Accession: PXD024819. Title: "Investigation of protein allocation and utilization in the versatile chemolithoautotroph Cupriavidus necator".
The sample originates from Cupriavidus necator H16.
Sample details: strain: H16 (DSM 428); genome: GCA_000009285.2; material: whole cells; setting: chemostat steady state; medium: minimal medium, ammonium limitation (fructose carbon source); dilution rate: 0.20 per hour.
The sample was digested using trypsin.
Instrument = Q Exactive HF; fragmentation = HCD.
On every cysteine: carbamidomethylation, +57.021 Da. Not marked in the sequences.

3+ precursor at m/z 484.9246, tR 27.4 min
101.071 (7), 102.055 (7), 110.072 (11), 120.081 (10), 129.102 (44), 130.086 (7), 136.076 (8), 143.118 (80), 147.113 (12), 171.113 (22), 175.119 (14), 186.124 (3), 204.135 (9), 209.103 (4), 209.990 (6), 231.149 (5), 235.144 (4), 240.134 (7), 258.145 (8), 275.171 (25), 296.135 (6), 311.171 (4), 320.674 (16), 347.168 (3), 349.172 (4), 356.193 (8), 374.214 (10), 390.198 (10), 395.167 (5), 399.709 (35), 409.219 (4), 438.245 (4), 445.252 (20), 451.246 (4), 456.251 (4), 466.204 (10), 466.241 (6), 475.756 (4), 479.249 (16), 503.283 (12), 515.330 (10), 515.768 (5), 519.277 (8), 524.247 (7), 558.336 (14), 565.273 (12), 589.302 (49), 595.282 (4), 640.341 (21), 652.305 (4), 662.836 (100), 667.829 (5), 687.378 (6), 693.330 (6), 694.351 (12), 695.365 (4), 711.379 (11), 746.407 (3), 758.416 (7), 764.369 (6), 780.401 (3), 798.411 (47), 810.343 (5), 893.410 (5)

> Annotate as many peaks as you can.
y10^2: 662.836
y9^2: 589.302
parent-NH3^3: 479.249
y1: 175.119
y4: 515.330
immonium F: 120.081
immonium E: 102.055
immonium Q: 101.071
y8^2: 515.768
y7^2: 451.246

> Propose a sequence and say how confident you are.
KFFERDDIQVR
Confidence: very high, 99%
Lower-ranked matches: nothing close
Another precursor seems to contribute: DAHAAVQAELAAQR (3+, m/z 484.25): y3 374.214, b4 395.167, y4 445.252, b5 466.204, y5 558.336, b6 565.273, y6 687.378, b7 693.330, y7 758.416, b8 764.369, b9 893.410